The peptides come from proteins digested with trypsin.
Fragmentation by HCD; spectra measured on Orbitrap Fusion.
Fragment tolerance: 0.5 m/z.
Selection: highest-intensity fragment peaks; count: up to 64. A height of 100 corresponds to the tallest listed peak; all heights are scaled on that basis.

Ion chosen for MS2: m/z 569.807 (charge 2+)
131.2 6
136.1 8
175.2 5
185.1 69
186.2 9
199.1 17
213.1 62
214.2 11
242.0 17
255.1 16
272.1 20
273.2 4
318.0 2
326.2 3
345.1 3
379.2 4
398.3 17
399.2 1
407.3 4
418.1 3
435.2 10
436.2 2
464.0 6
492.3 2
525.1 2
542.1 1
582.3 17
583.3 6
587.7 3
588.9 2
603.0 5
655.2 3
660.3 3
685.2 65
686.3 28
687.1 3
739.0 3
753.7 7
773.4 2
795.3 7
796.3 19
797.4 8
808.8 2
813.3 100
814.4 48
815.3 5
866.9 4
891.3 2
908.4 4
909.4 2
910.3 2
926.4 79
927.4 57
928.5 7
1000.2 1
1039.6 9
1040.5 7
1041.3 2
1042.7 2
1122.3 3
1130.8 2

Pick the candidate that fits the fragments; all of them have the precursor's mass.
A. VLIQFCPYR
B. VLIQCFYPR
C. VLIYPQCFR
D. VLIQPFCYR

Which one? B, VLIQCFYPR.

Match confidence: 0.99
Fragment annotation: 175.2 y1; 272.1 y2; 435.2 y3; 582.3 y4; 685.2 y5; 813.3 y6; 407.3 y6^2+; 926.4 y7; 1039.6 y8; 213.1 b2; 326.2 b3; 255.1 y2-NH3; 418.1 y3-NH3; 795.3 y6-H2O; 796.3 y6-NH3; 908.4 y7-H2O; 185.1 a2; 136.1 immonium Y; 583.3 y4 isotope; 686.3 y5 isotope; 797.4 y6-NH3 isotope; 814.4 y6 isotope; 927.4 y7 isotope; 1040.5 y8 isotope